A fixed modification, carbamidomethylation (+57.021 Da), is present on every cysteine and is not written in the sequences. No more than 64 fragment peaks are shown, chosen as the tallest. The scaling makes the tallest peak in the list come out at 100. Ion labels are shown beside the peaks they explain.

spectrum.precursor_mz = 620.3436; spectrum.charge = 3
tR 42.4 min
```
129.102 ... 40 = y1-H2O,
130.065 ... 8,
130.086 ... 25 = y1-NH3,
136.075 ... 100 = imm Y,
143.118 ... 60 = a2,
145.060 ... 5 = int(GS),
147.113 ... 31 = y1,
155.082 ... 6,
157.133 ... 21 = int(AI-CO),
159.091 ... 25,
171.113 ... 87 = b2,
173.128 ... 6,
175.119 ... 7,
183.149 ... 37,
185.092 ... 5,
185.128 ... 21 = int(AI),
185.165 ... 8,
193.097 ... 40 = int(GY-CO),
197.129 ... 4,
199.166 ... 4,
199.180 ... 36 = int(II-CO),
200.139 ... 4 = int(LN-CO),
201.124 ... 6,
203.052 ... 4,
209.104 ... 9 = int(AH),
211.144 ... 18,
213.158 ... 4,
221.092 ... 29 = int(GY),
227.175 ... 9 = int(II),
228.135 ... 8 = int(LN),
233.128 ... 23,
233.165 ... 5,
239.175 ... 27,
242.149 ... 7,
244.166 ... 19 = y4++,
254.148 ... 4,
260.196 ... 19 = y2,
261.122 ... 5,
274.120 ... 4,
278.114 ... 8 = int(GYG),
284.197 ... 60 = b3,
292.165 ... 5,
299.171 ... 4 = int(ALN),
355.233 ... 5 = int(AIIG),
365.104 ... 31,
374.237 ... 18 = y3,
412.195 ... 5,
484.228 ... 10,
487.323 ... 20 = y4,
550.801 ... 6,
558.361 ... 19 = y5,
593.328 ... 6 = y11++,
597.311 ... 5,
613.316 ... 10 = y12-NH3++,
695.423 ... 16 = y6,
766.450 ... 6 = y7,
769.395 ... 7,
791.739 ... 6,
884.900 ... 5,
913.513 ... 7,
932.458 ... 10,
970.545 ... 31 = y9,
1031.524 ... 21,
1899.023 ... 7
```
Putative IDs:
#1 VAIIGYGSQGFAHALNLK 0.99
Modified residues: none
Chemical formula: C86H135N23O23
Mass error: -0.6 ppm
Protein: Ketol-acid reductoisomerase (NADP(+)) (ilvC, A0A9W6GR54)
Location: 19-36
Observed mass: 1858.009 Da
Order taken from the database: V1-A2, I4-G7, S8-Q9, G10-F11

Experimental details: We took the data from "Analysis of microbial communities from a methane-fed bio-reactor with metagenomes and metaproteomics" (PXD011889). Sample conditions: organism: bioreactor microbial community (Methylocystis, Pseudoxanthomonas, Meiothermus); treatment: methane with selenate as electron acceptor. Digestion was done with trypsin. For these measurements the instrument was Q Exactive Plus and fragmentation was done by HCD.